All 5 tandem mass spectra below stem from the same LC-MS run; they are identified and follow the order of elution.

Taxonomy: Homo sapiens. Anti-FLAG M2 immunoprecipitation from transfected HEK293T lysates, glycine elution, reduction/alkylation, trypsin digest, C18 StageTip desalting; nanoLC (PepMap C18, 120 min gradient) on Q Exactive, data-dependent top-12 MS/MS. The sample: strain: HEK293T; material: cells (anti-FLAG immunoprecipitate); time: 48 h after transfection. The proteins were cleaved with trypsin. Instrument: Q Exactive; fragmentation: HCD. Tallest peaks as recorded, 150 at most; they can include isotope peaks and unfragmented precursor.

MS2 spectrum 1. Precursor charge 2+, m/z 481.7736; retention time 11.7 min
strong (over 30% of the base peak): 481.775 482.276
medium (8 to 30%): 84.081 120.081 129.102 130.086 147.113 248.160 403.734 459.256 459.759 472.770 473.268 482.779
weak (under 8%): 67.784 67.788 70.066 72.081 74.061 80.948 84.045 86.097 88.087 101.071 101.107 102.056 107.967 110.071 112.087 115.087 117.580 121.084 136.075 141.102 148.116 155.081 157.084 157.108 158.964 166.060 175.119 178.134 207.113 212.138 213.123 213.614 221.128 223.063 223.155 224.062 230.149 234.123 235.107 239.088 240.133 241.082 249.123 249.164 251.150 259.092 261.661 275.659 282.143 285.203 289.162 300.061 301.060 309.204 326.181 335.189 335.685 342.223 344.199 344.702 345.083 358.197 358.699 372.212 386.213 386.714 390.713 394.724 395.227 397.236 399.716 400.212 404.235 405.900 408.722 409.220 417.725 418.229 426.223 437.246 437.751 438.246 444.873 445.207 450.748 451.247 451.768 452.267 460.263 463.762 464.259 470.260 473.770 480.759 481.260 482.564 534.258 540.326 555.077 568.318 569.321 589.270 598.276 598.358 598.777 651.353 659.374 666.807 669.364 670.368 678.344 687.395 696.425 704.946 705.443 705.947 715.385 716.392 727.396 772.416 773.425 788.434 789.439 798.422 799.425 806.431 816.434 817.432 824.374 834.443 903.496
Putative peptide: RKGPEFTK (0.99)
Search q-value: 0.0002
Fragment matches: 147.11 y1+, 248.16 y2+, 395.23 y3+, 678.34 y6+, 806.43 y7+, 285.20 b2+, 342.22 b3+, 568.32 b5+, 715.39 b6+, 358.20 b6++, 816.43 b7+, 408.72 b7++, 129.10 y1-H2O+, 130.09 y1-NH3+, 230.15 y2-H2O+, 788.43 y7-H2O+, 275.66 b5-H2O++, 798.42 b7-H2O+, 399.72 b7-H2O++, 540.33 a5+, 687.40 a6+, 472.77 parent-H2O++, 481.78 parent++, 70.07 imm(P), 74.06 imm(T), 84.05 imm(E-H2O), 84.08 imm(K-NH3), 101.11 imm(K), 102.06 imm(E), 112.09 imm(R-NH3), 120.08 imm(F), 121.08 imm(F) iso1, 148.12 y1+ iso1, 249.16 y2+ iso1, 358.70 b6++ iso1, 409.22 b7++ iso1, 473.27 parent-H2O++ iso1, 473.77 parent-H2O++ iso2, 482.28 parent++ iso1, 482.78 parent++ iso2, 569.32 b5+ iso1, 716.39 b6+ iso1, 789.44 y7-H2O+ iso1, 799.43 b7-H2O+ iso1, 817.43 b7+ iso1

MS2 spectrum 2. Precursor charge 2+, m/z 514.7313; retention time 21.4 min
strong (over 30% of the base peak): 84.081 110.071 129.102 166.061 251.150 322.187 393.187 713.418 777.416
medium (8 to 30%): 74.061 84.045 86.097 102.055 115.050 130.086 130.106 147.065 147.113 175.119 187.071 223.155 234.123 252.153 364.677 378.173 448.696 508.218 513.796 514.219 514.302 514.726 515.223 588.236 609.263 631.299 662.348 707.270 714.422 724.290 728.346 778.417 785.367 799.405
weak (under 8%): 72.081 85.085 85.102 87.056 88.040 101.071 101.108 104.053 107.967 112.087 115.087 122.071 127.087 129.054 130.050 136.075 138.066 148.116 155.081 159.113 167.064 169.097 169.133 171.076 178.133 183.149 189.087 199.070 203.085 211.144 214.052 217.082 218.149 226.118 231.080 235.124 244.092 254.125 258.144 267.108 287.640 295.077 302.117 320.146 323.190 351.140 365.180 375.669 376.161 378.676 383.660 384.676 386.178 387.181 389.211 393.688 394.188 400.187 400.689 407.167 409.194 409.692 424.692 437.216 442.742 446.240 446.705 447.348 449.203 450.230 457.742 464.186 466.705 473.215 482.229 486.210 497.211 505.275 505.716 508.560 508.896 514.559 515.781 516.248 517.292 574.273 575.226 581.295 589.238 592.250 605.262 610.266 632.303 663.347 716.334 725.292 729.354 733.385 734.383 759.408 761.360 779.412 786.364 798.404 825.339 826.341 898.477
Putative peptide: GGEGPGHDFR (0.99)
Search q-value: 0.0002
Fragment matches: 175.12 y1+, 322.19 y2+, 437.22 y3+, 574.27 y4+, 631.30 y5+, 728.35 y6+, 364.68 y6++, 785.37 y7+, 393.19 y7++, 115.05 b2+, 244.09 b3+, 592.25 b7+, 707.27 b8+, 384.68 y7-NH3++, 87.06 a2+, 514.73 parent++, 407.17 internal PGHD, 84.05 imm(E-H2O), 88.04 imm(D), 102.06 imm(E), 110.07 imm(H), 112.09 imm(R-NH3), 323.19 y2+ iso1, 365.18 y6++ iso1, 393.69 y7++ iso1, 394.19 y7++ iso2, 515.22 parent++ iso1, 632.30 y5+ iso1, 729.35 y6+ iso1, 786.36 y7+ iso1

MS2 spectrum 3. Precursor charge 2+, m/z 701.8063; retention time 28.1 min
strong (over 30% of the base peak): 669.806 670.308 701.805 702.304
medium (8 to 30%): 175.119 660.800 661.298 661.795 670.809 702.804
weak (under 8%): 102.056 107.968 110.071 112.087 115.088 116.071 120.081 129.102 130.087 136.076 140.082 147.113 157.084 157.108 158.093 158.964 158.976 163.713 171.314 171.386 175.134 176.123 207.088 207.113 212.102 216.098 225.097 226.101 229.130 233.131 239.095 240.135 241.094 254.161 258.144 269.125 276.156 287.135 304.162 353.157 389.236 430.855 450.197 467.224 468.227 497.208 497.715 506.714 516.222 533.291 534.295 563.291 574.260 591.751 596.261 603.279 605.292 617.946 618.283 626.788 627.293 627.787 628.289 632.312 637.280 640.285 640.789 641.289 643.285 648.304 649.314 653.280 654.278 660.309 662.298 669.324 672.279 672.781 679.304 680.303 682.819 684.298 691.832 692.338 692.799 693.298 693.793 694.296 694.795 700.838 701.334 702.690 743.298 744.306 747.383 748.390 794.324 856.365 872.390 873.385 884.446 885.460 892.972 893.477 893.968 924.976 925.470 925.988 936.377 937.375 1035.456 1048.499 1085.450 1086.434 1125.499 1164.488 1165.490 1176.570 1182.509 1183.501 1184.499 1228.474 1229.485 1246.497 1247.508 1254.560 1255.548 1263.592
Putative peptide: RPYQDM[Oxidation]EYER (0.99)
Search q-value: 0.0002
Fragment matches: 175.12 y1+, 304.16 y2+, 467.22 y3+, 596.26 y4+, 743.30 y5+, 1246.50 y9+, 254.16 b2+, 660.31 b5+, 936.38 b7+, 1228.47 b9+, 157.11 y1-H2O+, 158.09 y1-NH3+, 287.14 y2-NH3+, 450.20 y3-NH3+, 679.30 y5-CH4SO+, 794.32 y6-CH4SO+, 1085.45 y8-CH4SO+, 1182.51 y9-CH4SO+, 643.29 b5-NH3+, 872.39 b7-CH4SO+, 1035.46 b8-CH4SO+, 1164.49 b9-CH4SO+, 632.31 a5+, 669.81 parent-CH4SO++, 692.80 parent-H2O++, 701.81 parent++, 102.06 imm(E), 112.09 imm(R-NH3), 136.08 imm(Y), 176.12 y1+ iso1, 468.23 y3+ iso1, 670.31 parent-CH4SO++ iso1, 670.81 parent-CH4SO++ iso2, 680.30 y5-CH4SO+ iso1, 693.30 parent-H2O++ iso1, 702.30 parent++ iso1, 702.80 parent++ iso2, 744.31 y5+ iso1, 937.38 b7+ iso1, 1165.49 b9-CH4SO+ iso1, 1229.49 b9+ iso1, 1247.51 y9+ iso1

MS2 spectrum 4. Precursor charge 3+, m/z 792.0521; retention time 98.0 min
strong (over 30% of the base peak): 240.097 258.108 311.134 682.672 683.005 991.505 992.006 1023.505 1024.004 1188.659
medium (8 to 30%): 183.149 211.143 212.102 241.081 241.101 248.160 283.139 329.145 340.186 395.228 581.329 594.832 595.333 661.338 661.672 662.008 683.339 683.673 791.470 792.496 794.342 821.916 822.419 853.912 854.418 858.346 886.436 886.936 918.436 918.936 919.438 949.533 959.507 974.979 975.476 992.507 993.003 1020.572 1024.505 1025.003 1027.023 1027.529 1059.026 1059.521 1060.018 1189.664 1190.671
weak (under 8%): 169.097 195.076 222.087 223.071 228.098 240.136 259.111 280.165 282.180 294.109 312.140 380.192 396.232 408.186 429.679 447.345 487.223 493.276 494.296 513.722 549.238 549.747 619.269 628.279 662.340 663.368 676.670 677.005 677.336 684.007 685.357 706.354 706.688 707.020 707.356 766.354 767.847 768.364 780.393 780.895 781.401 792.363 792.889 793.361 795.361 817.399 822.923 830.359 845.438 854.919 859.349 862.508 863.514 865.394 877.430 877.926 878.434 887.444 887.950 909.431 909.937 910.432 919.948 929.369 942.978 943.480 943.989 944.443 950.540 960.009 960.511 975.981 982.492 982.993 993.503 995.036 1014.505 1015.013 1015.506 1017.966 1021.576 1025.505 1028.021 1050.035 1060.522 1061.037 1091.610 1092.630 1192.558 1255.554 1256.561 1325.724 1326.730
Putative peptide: EQAPLEM[Oxidation]SM[Oxidation]HPAASAPLSVFTK (0.99)
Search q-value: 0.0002
Fragment matches: 248.16 y2+, 395.23 y3+, 494.30 y4+, 581.33 y5+, 862.51 y8+, 949.53 y9+, 1020.57 y10+, 1091.61 y11+, 1188.66 y12+, 594.83 y12++, 1325.72 y13+, 663.37 y13++, 780.39 y15++, 853.91 y16++, 918.44 y17++, 974.98 y18++, 1023.51 y19++, 682.67 y19+++, 1059.03 y20++, 706.35 y20+++, 258.11 b2+, 329.15 b3+, 821.92 y16-CH4SO++, 886.44 y17-CH4SO++, 909.43 y17-H2O++, 942.98 y18-CH4SO++, 991.51 y19-CH4SO++, 1014.51 y19-H2O++, 1027.02 y20-CH4SO++, 240.10 b2-H2O+, 241.08 b2-NH3+, 311.13 b3-H2O+, 408.19 b4-H2O+, 169.10 internal AP, 183.15 internal PL-CO, 211.14 internal PL, 240.14 internal PAA, 282.18 internal APL, 340.19 internal PLE, 487.22 internal PLEM[Oxidation], 241.10 b2-H2O+ iso1, 259.11 b2+ iso1, 312.14 b3-H2O+ iso1, 396.23 y3+ iso1, 595.33 y12++ iso1, 683.01 y19+++ iso1, 683.34 y19+++ iso2, 683.67 y19+++ iso3, 706.69 y20+++ iso1, 707.02 y20+++ iso2, 707.36 y20+++ iso3, 780.90 y15++ iso1, 781.40 y15++ iso2, 822.42 y16-CH4SO++ iso1, 822.92 y16-CH4SO++ iso2, 854.42 y16++ iso1, 854.92 y16++ iso2, 863.51 y8+ iso1, 886.94 y17-CH4SO++ iso1, 887.44 y17-CH4SO++ iso2, 887.95 y17-CH4SO++ iso3, 909.94 y17-H2O++ iso1, 910.43 y17-H2O++ iso2, 918.94 y17++ iso1, 919.44 y17++ iso2, 919.95 y17++ iso3, 943.48 y18-CH4SO++ iso1, 943.99 y18-CH4SO++ iso2, 950.54 y9+ iso1, 975.48 y18++ iso1, 975.98 y18++ iso2, 992.01 y19-CH4SO++ iso1, 992.51 y19-CH4SO++ iso2, 993.00 y19-CH4SO++ iso3, 1015.01 y19-H2O++ iso1, 1015.51 y19-H2O++ iso2, 1021.58 y10+ iso1, 1024.00 y19++ iso1, 1024.51 y19++ iso2, 1025.00 y19++ iso3, 1027.53 y20-CH4SO++ iso1, 1059.52 y20++ iso1, 1060.02 y20++ iso2, 1060.52 y20++ iso3, 1189.66 y12+ iso1, 1190.67 y12+ iso2, 1326.73 y13+ iso1

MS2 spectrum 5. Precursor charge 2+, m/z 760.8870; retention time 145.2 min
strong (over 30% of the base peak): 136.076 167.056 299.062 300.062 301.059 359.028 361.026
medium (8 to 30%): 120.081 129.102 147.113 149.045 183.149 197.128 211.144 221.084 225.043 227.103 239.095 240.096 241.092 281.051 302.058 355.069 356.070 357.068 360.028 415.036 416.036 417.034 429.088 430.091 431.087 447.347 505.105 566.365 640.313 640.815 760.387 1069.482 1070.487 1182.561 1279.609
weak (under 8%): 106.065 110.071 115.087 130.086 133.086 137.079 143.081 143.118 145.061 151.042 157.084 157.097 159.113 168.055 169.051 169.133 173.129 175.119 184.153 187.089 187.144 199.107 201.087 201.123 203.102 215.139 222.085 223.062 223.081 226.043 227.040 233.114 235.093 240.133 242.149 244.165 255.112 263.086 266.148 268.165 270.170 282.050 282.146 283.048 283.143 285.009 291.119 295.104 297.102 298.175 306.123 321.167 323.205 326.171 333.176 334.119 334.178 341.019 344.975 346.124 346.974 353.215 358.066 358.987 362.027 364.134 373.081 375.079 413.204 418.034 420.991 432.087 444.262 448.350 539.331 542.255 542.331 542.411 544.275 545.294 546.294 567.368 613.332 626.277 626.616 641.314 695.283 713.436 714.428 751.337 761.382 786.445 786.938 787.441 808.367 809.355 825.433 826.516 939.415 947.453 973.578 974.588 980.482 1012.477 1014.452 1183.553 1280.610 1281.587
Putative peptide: AAVPLGGFLC[Methylthio]NVADK (0.90)
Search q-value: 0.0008
Fragment matches: 147.11 y1+, 333.18 y3+, 695.28 y6+, 808.37 y7+, 1069.48 y10+, 1182.56 y11+, 1279.61 y12+, 640.31 y12++, 143.08 b2+, 242.15 b3+, 129.10 y1-H2O+, 130.09 y1-NH3+, 115.09 a2+, 120.08 imm(F), 640.82 y12++ iso1, 641.31 y12++ iso2, 1070.49 y10+ iso1, 1280.61 y12+ iso1